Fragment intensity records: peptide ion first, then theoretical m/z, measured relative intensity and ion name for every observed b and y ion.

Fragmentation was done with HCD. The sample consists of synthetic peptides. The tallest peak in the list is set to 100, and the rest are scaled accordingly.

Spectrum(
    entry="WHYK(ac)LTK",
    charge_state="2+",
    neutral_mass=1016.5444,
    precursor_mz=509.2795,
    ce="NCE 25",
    peak_list=[(147.11, 10, "y1"), (248.16, 9, "y2"), (324.15, 61, "b2"), (361.24, 5, "y3"), (416.24, 71, "y6++"), (436.23, 4, "b6++"), (487.21, 7, "b3"), (531.35, 10, "y4"), (657.31, 5, "b4"), (694.41, 100, "y5"), (770.40, 9, "b5"), (831.47, 25, "y6"), (871.45, 9, "b6")]
)

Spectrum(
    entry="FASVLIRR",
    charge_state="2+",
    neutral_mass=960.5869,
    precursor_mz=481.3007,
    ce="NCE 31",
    peak_list=[(175.12, 100, "y1"), (219.11, 74, "b2"), (279.20, 7, "y4++"), (306.14, 40, "b3"), (328.73, 15, "y5++"), (331.22, 6, "y2"), (372.25, 51, "y6++"), (407.77, 56, "y7++"), (444.30, 20, "y3"), (557.39, 34, "y4"), (656.46, 14, "y5"), (743.49, 52, "y6"), (787.48, 40, "b7"), (814.53, 19, "y7")]
)

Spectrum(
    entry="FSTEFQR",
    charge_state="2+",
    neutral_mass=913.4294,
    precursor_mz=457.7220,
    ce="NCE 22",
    peak_list=[(175.12, 7, "y1"), (235.11, 47, "b2"), (290.15, 2, "y4++"), (303.18, 7, "y2"), (336.16, 1, "b3"), (340.67, 16, "y5++"), (384.19, 3, "y6++"), (450.25, 40, "y3"), (465.20, 3, "b4"), (579.29, 32, "y4"), (680.34, 100, "y5"), (767.37, 52, "y6")]
)

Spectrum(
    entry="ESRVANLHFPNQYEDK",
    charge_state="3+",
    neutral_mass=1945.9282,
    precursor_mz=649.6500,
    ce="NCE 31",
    peak_list=[(147.11, 10, "y1"), (262.14, 18, "y2"), (329.17, 1, "b6++"), (385.71, 2, "b7++"), (391.18, 4, "y3"), (447.20, 12, "y7++"), (454.24, 72, "b8++"), (520.74, 7, "y8++"), (527.78, 24, "b9++"), (543.29, 2, "b5"), (554.25, 7, "y4"), (589.27, 5, "y9++"), (633.32, 6, "b11++"), (657.33, 19, "b6"), (682.30, 4, "y5"), (697.35, 13, "b12++"), (738.35, 3, "y12++"), (770.42, 79, "b7"), (778.88, 6, "b13++"), (787.88, 2, "y13++"), (796.35, 8, "y6"), (843.41, 8, "b14++"), (893.40, 100, "y7"), (900.92, 7, "b15++"), (907.47, 21, "b8"), (1040.47, 28, "y8"), (1054.54, 17, "b9"), (1177.53, 2, "y9")]
)

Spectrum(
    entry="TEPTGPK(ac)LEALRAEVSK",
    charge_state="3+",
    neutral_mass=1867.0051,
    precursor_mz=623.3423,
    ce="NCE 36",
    peak_list=[(147.11, 19, "y1"), (231.10, 33, "b2"), (234.14, 33, "y2"), (333.21, 12, "y3"), (437.26, 6, "y8++"), (462.26, 2, "y4"), (501.78, 4, "y9++"), (533.29, 2, "y5"), (558.32, 12, "y10++"), (643.38, 14, "y11++"), (689.39, 10, "y6"), (691.90, 64, "y12++"), (720.41, 100, "y13++"), (770.94, 50, "y14++"), (802.48, 8, "y7"), (819.46, 43, "y15++"), (873.52, 24, "y8"), (1002.56, 50, "y9"), (1115.64, 48, "y10"), (1285.75, 8, "y11"), (1382.80, 4, "y12"), (1439.82, 8, "y13"), (1540.87, 2, "y14")]
)

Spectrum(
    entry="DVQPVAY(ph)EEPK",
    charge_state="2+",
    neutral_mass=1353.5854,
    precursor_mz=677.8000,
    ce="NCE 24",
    peak_list=[(215.10, 21, "b2"), (244.17, 3, "y2"), (343.16, 24, "b3"), (373.21, 1, "y3"), (440.21, 1, "b4"), (458.20, 2, "y7++"), (502.25, 2, "y4"), (506.72, 22, "y8++"), (539.28, 1, "b5"), (570.75, 11, "y9++"), (610.32, 1, "b6"), (745.28, 6, "y5"), (816.32, 11, "y6"), (915.39, 4, "y7"), (1012.44, 100, "y8"), (1140.50, 1, "y9")]
)

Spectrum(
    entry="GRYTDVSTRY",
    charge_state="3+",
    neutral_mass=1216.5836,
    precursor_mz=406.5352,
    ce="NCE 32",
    peak_list=[(182.08, 6, "y1"), (214.13, 10, "b2"), (263.63, 1, "y4++"), (338.18, 5, "y2"), (377.19, 4, "b3"), (439.23, 22, "y3"), (478.24, 8, "b4"), (526.26, 89, "y4"), (593.27, 100, "b5"), (625.33, 8, "y5"), (692.34, 4, "b6"), (740.36, 2, "y6")]
)

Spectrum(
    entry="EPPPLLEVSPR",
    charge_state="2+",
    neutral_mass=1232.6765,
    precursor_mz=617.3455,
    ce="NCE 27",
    peak_list=[(227.10, 4, "b2"), (272.17, 3, "y2"), (359.20, 8, "y3"), (455.77, 4, "y8++"), (458.27, 6, "y4"), (504.30, 100, "y9++"), (552.82, 6, "y10++"), (587.31, 14, "y5"), (700.40, 10, "y6"), (813.48, 2, "y7"), (910.54, 13, "y8"), (1007.59, 18, "y9")]
)

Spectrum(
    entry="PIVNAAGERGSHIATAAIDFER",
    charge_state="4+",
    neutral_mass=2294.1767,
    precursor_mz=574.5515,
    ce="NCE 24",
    peak_list=[(175.12, 6, "y1"), (211.14, 28, "b2"), (226.12, 2, "y3++"), (304.16, 2, "y2"), (310.21, 5, "b3"), (340.17, 7, "y5++"), (375.69, 2, "y6++"), (397.21, 20, "b12+++"), (411.21, 2, "y7++"), (424.26, 1, "b4"), (434.90, 41, "b13+++"), (451.23, 17, "y3"), (458.58, 99, "b14+++"), (461.74, 8, "y8++"), (483.26, 4, "b10++"), (492.26, 51, "b15+++"), (497.25, 4, "y9++"), (515.94, 42, "b16+++"), (526.78, 2, "b11++"), (539.62, 53, "b17+++"), (553.80, 2, "y10++"), (566.26, 45, "y4"), (577.32, 4, "b18+++"), (595.31, 100, "b12++"), (600.97, 1, "y17+++"), (615.66, 11, "b19+++"), (624.65, 2, "y18+++"), (651.85, 10, "b13++"), (662.66, 10, "y19+++"), (679.34, 34, "y5"), (687.37, 10, "b14++"), (695.69, 61, "y20+++"), (733.38, 14, "y21+++"), (737.89, 4, "b15++"), (750.38, 34, "y6"), (752.39, 2, "b8"), (773.41, 5, "b16++"), (808.93, 14, "b17++"), (821.42, 19, "y7"), (922.46, 31, "y8"), (936.47, 1, "y18++"), (993.50, 18, "y9")]
)

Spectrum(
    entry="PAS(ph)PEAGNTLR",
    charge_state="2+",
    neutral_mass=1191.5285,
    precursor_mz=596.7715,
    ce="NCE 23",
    peak_list=[(169.10, 15, "b2"), (175.12, 7, "y1"), (288.20, 2, "y2"), (336.10, 81, "b3"), (389.25, 4, "y3"), (429.23, 14, "y8++"), (503.29, 3, "y4"), (512.73, 3, "y9++"), (560.32, 23, "y5"), (562.19, 11, "b5"), (631.35, 22, "y6"), (633.23, 7, "b6"), (760.39, 4, "y7"), (857.45, 100, "y8"), (1024.45, 17, "y9"), (1095.48, 7, "y10")]
)

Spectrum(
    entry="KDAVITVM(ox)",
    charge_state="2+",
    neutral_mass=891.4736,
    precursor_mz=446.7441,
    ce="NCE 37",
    peak_list=[(166.05, 100, "y1"), (244.13, 14, "b2"), (265.12, 15, "y2"), (315.17, 6, "b3"), (366.17, 2, "y3"), (414.23, 14, "b4"), (479.25, 1, "y4"), (527.32, 7, "b5"), (628.37, 6, "b6")]
)

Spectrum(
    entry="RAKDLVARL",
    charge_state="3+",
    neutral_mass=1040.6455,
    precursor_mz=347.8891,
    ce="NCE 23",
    peak_list=[(228.15, 8, "b2"), (229.66, 6, "y4++"), (236.14, 37, "b4++"), (286.20, 4, "y5++"), (288.20, 3, "y2"), (292.68, 34, "b5++"), (342.21, 23, "b6++"), (356.24, 20, "b3"), (359.24, 100, "y3"), (458.31, 76, "y4"), (471.27, 33, "b4"), (571.39, 14, "y5"), (584.35, 9, "b5"), (686.42, 4, "y6")]
)

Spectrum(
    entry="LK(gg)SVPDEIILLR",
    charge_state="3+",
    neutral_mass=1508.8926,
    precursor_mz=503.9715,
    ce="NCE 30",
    peak_list=[(175.12, 14, "y1"), (257.69, 5, "y4++"), (288.20, 17, "y2"), (356.23, 6, "b2"), (377.71, 2, "b6++"), (401.29, 58, "y3"), (442.23, 2, "b7++"), (443.26, 2, "b3"), (484.79, 8, "y8++"), (514.37, 100, "y4"), (542.33, 28, "b4"), (627.46, 25, "y5"), (754.41, 10, "b6"), (756.50, 9, "y6"), (871.52, 8, "y7"), (883.45, 46, "b7"), (968.58, 2, "y8"), (996.54, 12, "b8"), (1109.62, 2, "b9")]
)

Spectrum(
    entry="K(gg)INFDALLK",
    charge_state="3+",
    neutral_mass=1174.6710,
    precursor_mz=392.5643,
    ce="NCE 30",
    peak_list=[(147.11, 77, "y1"), (222.66, 3, "y4++"), (260.20, 98, "y2"), (353.71, 5, "y6++"), (356.23, 29, "b2"), (373.28, 44, "y3"), (402.21, 3, "b6++"), (444.32, 100, "y4"), (470.27, 55, "b3"), (559.34, 81, "y5"), (617.34, 8, "b4"), (706.41, 58, "y6"), (732.37, 4, "b5"), (820.46, 28, "y7")]
)